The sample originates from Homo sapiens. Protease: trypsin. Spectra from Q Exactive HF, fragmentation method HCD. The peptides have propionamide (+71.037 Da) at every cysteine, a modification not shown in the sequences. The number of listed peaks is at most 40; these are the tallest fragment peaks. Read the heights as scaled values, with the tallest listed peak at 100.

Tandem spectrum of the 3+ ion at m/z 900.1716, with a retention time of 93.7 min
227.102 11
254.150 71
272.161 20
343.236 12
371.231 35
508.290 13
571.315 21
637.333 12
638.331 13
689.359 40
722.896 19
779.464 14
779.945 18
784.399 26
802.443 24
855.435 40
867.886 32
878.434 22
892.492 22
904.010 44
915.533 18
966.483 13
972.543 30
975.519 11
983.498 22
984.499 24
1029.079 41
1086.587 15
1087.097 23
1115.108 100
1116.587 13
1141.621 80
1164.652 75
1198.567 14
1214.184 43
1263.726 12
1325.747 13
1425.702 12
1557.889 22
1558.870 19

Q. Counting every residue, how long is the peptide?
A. It contains 26 residues.

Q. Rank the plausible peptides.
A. ATVVVGDLHPLRDALPELLGLEAGSR
ID confidence: 0.99

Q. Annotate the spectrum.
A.
int PE	227.102
b3-H2O	254.150
b3	272.161
a4	343.236
b4	371.231
y11++	571.315
y7	689.359
b14++	722.896
y8	802.443
b9	892.492
y17++	904.010
y9	915.533
y18++	972.543
y19++	1029.079
y20++	1086.587
y20++ M+1	1087.097
y21++	1115.108
y11	1141.621
y22++	1164.652
y23++	1214.184
y24++	1263.726
y13	1325.747
b15	1557.889